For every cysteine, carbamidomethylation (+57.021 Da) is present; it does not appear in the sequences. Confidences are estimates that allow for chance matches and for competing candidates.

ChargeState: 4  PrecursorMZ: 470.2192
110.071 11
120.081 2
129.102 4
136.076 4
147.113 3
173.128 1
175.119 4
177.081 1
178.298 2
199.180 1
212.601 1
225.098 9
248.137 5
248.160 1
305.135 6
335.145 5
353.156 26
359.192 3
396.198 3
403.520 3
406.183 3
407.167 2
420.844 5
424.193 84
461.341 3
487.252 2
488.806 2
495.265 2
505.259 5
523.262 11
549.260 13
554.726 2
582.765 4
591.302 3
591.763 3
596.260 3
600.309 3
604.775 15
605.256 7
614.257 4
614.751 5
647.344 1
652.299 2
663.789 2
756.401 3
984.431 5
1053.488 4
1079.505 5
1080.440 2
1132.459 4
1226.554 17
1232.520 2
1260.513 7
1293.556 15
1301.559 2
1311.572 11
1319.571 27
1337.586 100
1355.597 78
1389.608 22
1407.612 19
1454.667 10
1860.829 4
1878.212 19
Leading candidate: HSQAVEELAEQLEQTK, carrying a calcium ion in place of two protons (+37.947 Da) at an undetermined site
ID confidence: highly likely
Lower-ranked matches: n/a
Protein's organism: Homo sapiens; Observed mass: 1876.848 Da
Explained peaks: 110.071 is immonium H, 129.102 is y1-18, 147.113 is y1, 177.081 is b3^2, 212.601 is b4^2, 225.098 is b2, 248.160 is y2, 335.145 is b3-18, 353.156 is b3, 359.192 is y3-17, 396.198 is a4, 406.183 is b4-18, 407.167 is b4-17, 424.193 is b4, 487.252 is y4-18, 495.265 is a5, 505.259 is y4, 523.262 is b5, 549.260 is y9^2, 604.775 is y10-18^2, 652.299 is b6, 984.431 is y8, 1079.505 is y9-18, 1132.459 is b10, 1226.554 is y10, 1232.520 is a11, 1260.513 is b11, 1337.586 is y11-18, 1355.597 is y11, 1454.667 is y12

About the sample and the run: The sample is from Homo sapiens. Proteolytic enzyme: trypsin. MS used: Orbitrap Fusion Lumos. Charge deconvolution was applied to those fragments whose charge was readable.